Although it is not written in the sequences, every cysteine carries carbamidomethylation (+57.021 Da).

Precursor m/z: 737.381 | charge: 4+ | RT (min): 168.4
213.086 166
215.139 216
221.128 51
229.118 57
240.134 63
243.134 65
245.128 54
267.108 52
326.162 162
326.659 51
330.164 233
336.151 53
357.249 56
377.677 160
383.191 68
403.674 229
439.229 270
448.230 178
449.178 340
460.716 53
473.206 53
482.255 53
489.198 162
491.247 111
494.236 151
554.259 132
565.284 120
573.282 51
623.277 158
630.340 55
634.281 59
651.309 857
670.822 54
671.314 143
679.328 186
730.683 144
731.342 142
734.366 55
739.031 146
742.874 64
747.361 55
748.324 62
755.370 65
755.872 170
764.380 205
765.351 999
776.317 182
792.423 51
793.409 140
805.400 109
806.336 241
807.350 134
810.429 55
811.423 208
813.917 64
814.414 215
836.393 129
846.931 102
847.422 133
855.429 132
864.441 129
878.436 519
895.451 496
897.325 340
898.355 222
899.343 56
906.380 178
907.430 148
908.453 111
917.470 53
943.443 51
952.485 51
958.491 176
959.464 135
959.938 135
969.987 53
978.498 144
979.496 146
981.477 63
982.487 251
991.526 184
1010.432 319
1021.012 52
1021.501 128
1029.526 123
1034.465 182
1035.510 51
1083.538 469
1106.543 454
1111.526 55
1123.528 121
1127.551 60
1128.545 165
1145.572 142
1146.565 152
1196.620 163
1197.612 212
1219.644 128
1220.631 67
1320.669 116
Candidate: [+43.0058]-QHKHDLLTEPDLGVTIDLINPDTYR
Confidence in the match: 99%
PTMs: carbamylation on the N-terminus
Molecular formula: C129H204N36O43
Calculated monoisotopic mass: 2945.4883 Da
Bond coverage: 12 of 24
Protein match: RNA polymerase II-associated factor 1 homolog (PAF1, Q8N7H5)
Protein's organism: Homo sapiens
Observed mass: 2945.495 Da
Residues whose order the peaks leave open: Q1-E9, P10-D11, L12-G13, T23-R25
Assignments: 326.162 is y5²⁺, 330.164 is internal TID, 336.151 is b5-H2O²⁺, 383.191 is internal PDLG, 439.229 is y3, 554.259 is y4, 573.282 is b9²⁺, 634.281 is y5-NH3, 651.309 is y5, 670.822 is b11-NH3²⁺, 679.328 is b11²⁺, 748.324 is y6-NH3, 755.370 is b13-H2O²⁺, 755.872 is b13-NH3²⁺, 764.380 is b13²⁺, 765.351 is y6, 805.400 is b14-NH3²⁺, 813.917 is b14²⁺, 855.429 is b15-H2O²⁺, 864.441 is b15²⁺, 878.436 is y7, 969.987 is b17-NH3²⁺, 978.498 is b17²⁺, 991.526 is y8, 1106.543 is y9, 1127.551 is b9-H2O, 1128.545 is b9-NH3, 1145.572 is b9, 1219.644 is y10, 1320.669 is y11

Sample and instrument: Sample source (organism): Homo sapiens. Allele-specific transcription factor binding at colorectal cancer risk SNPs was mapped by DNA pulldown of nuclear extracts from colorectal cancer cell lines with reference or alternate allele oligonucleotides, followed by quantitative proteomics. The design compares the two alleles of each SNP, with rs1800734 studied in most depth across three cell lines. enzyme=trypsin. The technique used to fragment the peptides was HCD.